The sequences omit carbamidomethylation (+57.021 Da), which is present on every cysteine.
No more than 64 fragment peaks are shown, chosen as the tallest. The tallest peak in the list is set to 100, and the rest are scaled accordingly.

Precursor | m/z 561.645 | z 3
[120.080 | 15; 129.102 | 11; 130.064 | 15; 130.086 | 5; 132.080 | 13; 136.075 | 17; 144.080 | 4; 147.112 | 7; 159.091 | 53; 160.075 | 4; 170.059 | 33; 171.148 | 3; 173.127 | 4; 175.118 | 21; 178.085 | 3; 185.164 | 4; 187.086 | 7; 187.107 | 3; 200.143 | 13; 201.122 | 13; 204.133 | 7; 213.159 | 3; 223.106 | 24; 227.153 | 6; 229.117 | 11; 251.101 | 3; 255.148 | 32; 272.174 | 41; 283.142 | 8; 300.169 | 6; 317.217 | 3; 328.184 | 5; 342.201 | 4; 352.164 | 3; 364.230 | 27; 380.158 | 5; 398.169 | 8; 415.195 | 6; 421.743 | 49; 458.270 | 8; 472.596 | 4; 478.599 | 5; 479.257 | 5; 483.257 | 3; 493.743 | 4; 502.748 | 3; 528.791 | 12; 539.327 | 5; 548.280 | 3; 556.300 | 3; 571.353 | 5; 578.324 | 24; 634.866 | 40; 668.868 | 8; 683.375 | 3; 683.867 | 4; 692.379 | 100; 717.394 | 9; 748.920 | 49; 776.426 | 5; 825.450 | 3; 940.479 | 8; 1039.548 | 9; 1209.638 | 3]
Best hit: WLDIVVDDRLPSVR - confident, 99%
Chemical formula: C76H123N21O22
Monoisotopic mass: 1681.9152 Da
Source protein: Calpain 9 (CAPN9, A0A671TLG5)
Observed mass: 1681.913 Da
Residues the ladder does not order: P11-V13
Fragment matches:
[120.080 | 15 unknown; 129.102 | 11 unknown; 130.064 | 15 unknown; 130.086 | 5 unknown; 132.080 | 13 unknown; 136.075 | 17 unknown; 144.080 | 4 unknown; 147.112 | 7 unknown; 159.091 | 53 W immonium; 160.075 | 4 unknown; 170.059 | 33 unknown; 171.148 | 3 unknown; 173.127 | 4 unknown; 175.118 | 21 y(1); 178.085 | 3 unknown; 185.164 | 4 IV-CO internal; 187.086 | 7 unknown; 187.107 | 3 SV internal; 200.143 | 13 unknown; 201.122 | 13 LD-CO internal; 204.133 | 7 unknown; 213.159 | 3 IV internal; 223.106 | 24 unknown; 227.153 | 6 unknown; 229.117 | 11 LD internal; 251.101 | 3 unknown; 255.148 | 32 unknown; 272.174 | 41 a(2); 283.142 | 8 unknown; 300.169 | 6 b(2); 317.217 | 3 unknown; 328.184 | 5 DIV internal; 342.201 | 4 LDI internal; 352.164 | 3 unknown; 364.230 | 27 y(6)++; 380.158 | 5 unknown; 398.169 | 8 unknown; 415.195 | 6 b(3); 421.743 | 49 y(7)++; 458.270 | 8 y(4); 472.596 | 4 unknown; 478.599 | 5 unknown; 479.257 | 5 y(8)++; 483.257 | 3 unknown; 493.743 | 4 unknown; 502.748 | 3 unknown; 528.791 | 12 y(9)++; 539.327 | 5 unknown; 548.280 | 3 unknown; 556.300 | 3 unknown; 571.353 | 5 y(5); 578.324 | 24 y(10)++; 634.866 | 40 y(11)++; 668.868 | 8 unknown; 683.375 | 3 y(12)-H2O++; 683.867 | 4 y(12)-NH3++; 692.379 | 100 y(12)++; 717.394 | 9 unknown; 748.920 | 49 y(13)++; 776.426 | 5 unknown; 825.450 | 3 y(7)-NH3; 940.479 | 8 y(8)-NH3; 1039.548 | 9 y(9)-NH3; 1209.638 | 3 unknown]

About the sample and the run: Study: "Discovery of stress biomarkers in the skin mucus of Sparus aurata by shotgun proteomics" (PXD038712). The sample is from Sparus aurata. Protease: trypsin. The instrument was Q Exactive.